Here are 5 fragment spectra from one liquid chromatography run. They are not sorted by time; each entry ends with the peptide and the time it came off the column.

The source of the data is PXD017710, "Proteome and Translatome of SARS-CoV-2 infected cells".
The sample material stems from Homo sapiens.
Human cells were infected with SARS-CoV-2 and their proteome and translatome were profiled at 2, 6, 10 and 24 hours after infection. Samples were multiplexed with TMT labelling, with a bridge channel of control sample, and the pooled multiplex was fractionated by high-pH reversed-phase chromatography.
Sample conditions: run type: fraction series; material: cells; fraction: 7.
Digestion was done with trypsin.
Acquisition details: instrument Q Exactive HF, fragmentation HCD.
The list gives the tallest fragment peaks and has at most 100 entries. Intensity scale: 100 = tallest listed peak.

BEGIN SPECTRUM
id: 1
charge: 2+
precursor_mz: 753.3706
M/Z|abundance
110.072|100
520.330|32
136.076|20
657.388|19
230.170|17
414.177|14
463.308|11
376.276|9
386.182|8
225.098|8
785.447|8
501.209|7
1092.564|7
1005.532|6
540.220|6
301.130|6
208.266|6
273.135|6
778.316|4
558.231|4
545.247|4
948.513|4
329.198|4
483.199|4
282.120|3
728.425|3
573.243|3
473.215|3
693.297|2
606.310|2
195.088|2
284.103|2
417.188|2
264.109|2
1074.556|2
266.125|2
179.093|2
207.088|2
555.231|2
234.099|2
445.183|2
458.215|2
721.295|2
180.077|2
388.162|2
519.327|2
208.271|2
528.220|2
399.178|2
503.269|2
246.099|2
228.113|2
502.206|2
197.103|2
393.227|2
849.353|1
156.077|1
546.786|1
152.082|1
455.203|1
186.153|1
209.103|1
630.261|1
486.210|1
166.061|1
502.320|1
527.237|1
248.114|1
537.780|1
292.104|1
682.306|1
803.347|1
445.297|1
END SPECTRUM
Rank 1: (+42.01)-AYHSGYGAHGSK(+229.16)
Posterior probability: 0.99
Fragment ions:
- y_1 +K(+229.16), 376.28
- y_2 +S, 463.31
- y_3 +G, 520.33
- y_4 +H, 657.39
- y_5 +A, 728.43
- y_6 +G, 785.45
- y_6^2, 393.23
- y_7 +Y, 948.51
- y_8 +G, 1005.53
- y_8^2, 503.27
- y_9 +S, 1092.56
- y_9^2, 546.79
- b_3 +(+42.01)-AYH, 414.18
- b_4 +S, 501.21
- b_5 +G, 558.23
- b_6 +Y, 721.30
- b_7 +G, 778.32
- b_8 +A, 849.35
- y_2-H2O, 445.30
- y_3-H2O, 502.32
- y_9-H2O, 1074.56
- y_9-H2O^2, 537.78
- y_10-H2O^2, 606.31
- b_4-H2O, 483.20
- b_5-H2O, 540.22
- a_3, 386.18
- a_4, 473.22
- a_6, 693.30
- internal HG, 195.09
- internal HS-CO, 197.10
- internal HS-H2O, 207.09
- internal AH, 209.10
- internal HS, 225.10
- internal HSG-H2O, 264.11
- internal GAH, 266.13
- internal YH-CO, 273.14
- internal HSG, 282.12
- internal YH, 301.13
- internal YHS, 388.16
- internal YHSG, 445.18
- immonium H, 110.07
- immonium Y, 136.08
- intact tag, 230.17
Retention time: 11.7 min

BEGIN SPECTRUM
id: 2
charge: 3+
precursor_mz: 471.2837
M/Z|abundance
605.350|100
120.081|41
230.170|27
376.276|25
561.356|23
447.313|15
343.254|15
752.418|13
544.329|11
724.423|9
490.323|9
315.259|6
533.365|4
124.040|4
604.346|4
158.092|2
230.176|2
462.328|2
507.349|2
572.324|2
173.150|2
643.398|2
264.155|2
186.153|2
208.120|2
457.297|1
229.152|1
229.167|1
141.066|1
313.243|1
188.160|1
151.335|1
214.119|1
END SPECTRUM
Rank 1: (+229.16)-LFDFVNAK(+229.16)
Posterior probability: 0.99
Fragment ions:
- y_1 +K(+229.16), 376.28
- y_2 +A, 447.31
- y_3 +N, 561.36
- b_1 +(+229.16)-L, 343.25
- b_2 +F, 490.32
- b_3 +D, 605.35
- b_4 +F, 752.42
- y_3-NH3, 544.33
- y_4-NH3, 643.40
- a_1, 315.26
- a_2, 462.33
- a_4, 724.42
- internal VN, 214.12
- immonium F, 120.08
- intact tag, 230.17
Retention time: 110.3 min

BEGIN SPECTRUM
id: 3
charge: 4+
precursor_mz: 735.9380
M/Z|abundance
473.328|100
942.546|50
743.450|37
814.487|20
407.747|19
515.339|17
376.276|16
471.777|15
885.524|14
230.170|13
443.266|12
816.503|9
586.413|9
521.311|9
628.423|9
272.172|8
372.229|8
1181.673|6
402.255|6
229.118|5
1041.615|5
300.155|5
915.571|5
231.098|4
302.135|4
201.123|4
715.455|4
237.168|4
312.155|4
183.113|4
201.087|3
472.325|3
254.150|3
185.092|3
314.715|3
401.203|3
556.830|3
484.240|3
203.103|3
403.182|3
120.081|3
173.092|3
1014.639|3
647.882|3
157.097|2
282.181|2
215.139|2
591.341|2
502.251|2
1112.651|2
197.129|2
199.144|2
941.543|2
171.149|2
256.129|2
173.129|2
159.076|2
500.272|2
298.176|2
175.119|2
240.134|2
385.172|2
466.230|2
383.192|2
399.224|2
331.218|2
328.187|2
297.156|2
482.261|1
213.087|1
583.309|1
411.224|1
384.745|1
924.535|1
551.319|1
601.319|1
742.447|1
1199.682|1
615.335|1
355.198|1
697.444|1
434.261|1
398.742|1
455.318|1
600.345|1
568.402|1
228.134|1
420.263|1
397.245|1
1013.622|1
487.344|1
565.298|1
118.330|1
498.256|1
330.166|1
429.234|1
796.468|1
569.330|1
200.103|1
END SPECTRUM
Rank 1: (+229.16)-TALLDAAGVASLLTTAEVVVTEIPK(+229.16)
Posterior probability: 0.99
Fragment ions:
- y_1 +K(+229.16), 376.28
- y_2 +P, 473.33
- y_2^2, 237.17
- y_3 +I, 586.41
- y_4 +E, 715.46
- y_5 +T, 816.50
- y_6 +V, 915.57
- y_7 +V, 1014.64
- b_1 +(+229.16)-T, 331.22
- b_2 +A, 402.26
- b_3 +L, 515.34
- b_4 +L, 628.42
- b_5 +D, 743.45
- b_6 +A, 814.49
- b_7 +A, 885.52
- b_8 +G, 942.55
- b_9 +V, 1041.62
- b_10 +A, 1112.65
- b_11 +S, 1199.68
- y_2-H2O, 455.32
- y_3-H2O, 568.40
- y_4-H2O, 697.44
- b_8-H2O, 924.54
- b_11-H2O, 1181.67
- a_3, 487.34
- a_9, 1013.62
- internal GV, 157.10
- internal AS, 159.08
- internal VV-CO, 171.15
- internal TA, 173.09
- internal SL-CO, 173.13
- internal SL-H2O, 183.11
- internal TT-H2O, 185.09
- internal LT-H2O, 197.13
- internal VV, 199.14
- internal AAG, 200.10
- internal AE, 201.09
- internal SL, 201.12
- internal TT, 203.10
- internal TE-H2O, 213.09
- internal LT, 215.14
- internal AGV, 228.13
- internal LD, 229.12
- internal TE, 231.10
- internal LDA, 300.16
- internal TAE, 302.14
- internal VTE-H2O, 312.16
- internal EVV, 328.19
- internal VTE, 330.17
- internal AEVV, 399.22
- internal TAEV, 401.20
- internal TTAE, 403.18
- internal VVTE, 429.23
- intact tag, 230.17
Retention time: 129.7 min

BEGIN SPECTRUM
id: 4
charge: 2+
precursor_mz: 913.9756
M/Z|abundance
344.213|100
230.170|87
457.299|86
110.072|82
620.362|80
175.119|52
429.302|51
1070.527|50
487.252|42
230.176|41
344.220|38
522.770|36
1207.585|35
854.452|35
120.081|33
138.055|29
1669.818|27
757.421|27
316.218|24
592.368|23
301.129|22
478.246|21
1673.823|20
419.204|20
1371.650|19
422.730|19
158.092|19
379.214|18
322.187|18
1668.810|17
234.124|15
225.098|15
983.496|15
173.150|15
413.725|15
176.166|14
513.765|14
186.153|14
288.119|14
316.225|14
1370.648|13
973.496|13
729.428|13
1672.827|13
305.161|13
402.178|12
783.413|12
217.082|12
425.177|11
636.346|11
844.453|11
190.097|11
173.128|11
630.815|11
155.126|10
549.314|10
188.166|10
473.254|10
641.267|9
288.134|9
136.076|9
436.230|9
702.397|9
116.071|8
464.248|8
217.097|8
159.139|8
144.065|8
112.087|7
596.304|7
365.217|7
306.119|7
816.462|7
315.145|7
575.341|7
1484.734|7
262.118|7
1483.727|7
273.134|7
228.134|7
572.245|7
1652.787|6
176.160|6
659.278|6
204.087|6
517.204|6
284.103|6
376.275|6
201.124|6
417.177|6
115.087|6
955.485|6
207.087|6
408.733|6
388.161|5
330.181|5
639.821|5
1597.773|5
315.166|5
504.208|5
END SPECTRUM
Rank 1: (+229.16)-NLYHSEAFSINFR
Posterior probability: 0.99
Fragment ions:
- y_1 +R, 175.12
- y_2 +F, 322.19
- y_3 +N, 436.23
- y_4 +I, 549.31
- y_5 +S, 636.35
- y_6 +F, 783.41
- y_7 +A, 854.45
- y_8 +E, 983.50
- y_9 +S, 1070.53
- y_10 +H, 1207.59
- y_11 +Y, 1370.65
- y_12 +L, 1483.73
- b_1 +(+229.16)-N, 344.21
- b_2 +L, 457.30
- b_3 +Y, 620.36
- b_4 +H, 757.42
- b_5 +S, 844.45
- b_6 +E, 973.50
- b_6^2, 487.25
- b_7^2 +A, 522.77
- b_8^2 +F, 596.30
- b_9^2 +S, 639.82
- y_1-NH3, 158.09
- y_2-NH3, 305.16
- y_3-NH3, 419.20
- b_6-H2O, 955.49
- b_6-H2O^2, 478.25
- b_7-H2O^2, 513.77
- b_9-H2O^2, 630.82
- a_1, 316.22
- a_2, 429.30
- a_3, 592.37
- a_4, 729.43
- a_5, 816.46
- internal SI-CO, 173.13
- internal SI, 201.12
- internal HS-H2O, 207.09
- internal SE, 217.08
- internal HS, 225.10
- internal IN, 228.13
- internal NF-CO, 234.12
- internal NF, 262.12
- internal YH-CO, 273.13
- internal SEA, 288.12
- internal YH, 301.13
- internal SIN, 315.17
- internal YHS, 388.16
- internal HSEA, 425.18
- internal YHSE, 517.20
- immonium H, 110.07
- immonium R-NH3, 112.09
- immonium F, 120.08
- immonium Y, 136.08
- intact tag, 230.17
- y_11 isotope, 1371.65
- y_12 isotope, 1484.73
Retention time: 78.1 min

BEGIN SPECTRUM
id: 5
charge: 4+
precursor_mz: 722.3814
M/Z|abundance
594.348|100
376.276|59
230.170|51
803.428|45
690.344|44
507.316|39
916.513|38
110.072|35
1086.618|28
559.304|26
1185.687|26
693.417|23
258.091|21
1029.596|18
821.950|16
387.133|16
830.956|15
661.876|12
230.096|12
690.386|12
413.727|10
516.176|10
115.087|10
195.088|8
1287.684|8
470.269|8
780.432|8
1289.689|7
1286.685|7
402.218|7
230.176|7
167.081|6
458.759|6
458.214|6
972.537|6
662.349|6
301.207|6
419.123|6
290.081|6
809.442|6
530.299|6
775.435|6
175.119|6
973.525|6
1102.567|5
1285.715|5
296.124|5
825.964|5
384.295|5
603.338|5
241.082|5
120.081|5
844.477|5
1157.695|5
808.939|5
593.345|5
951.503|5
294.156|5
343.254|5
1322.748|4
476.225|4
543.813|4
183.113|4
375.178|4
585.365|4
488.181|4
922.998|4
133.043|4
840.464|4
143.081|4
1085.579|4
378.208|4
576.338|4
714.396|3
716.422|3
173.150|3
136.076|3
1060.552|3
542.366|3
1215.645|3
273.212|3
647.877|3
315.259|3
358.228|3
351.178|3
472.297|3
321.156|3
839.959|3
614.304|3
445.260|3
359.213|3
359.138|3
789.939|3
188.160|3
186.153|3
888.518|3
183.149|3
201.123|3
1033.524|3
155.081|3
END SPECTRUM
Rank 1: (+229.16)-AGSNMLLIGVHGPTTPC(+57.02)EEVSMK(+229.16)
Posterior probability: 0.99
Fragment ions:
- y_1 +K(+229.16), 376.28
- y_2 +M, 507.32
- y_3 +S, 594.35
- y_4 +V, 693.42
- y_6 +EE, 951.50
- b_1 +(+229.16)-A, 301.21
- b_2 +G, 358.23
- b_3 +S, 445.26
- b_4 +N, 559.30
- b_5 +M, 690.34
- b_6 +L, 803.43
- b_7 +L, 916.51
- b_8 +I, 1029.60
- b_9 +G, 1086.62
- b_10 +V, 1185.69
- b_11 +H, 1322.75
- b_11^2, 661.88
- b_12^2 +G, 690.39
- b_15^2 +PTT, 839.96
- y_3-H2O, 576.34
- b_14-H2O^2, 780.43
- b_15-H2O^2, 830.96
- a_1, 273.21
- a_5, 662.35
- a_6, 775.44
- a_7, 888.52
- a_10, 1157.70
- internal GP, 155.08
- internal HG, 195.09
- internal PC(+57.02)-CO, 230.10
- internal PC(+57.02), 258.09
- internal C(+57.02)E, 290.08
- internal GVH, 294.16
- internal GVHG, 351.18
- internal TPC(+57.02), 359.14
- internal PC(+57.02)E, 387.13
- internal C(+57.02)EE, 419.12
- internal TPC(+57.02)E, 488.18
- internal PC(+57.02)EE, 516.18
- immonium H, 110.07
- immonium C(cam), 133.04
- intact tag, 230.17
- b_15^2 isotope, 840.46
Retention time: 96.2 min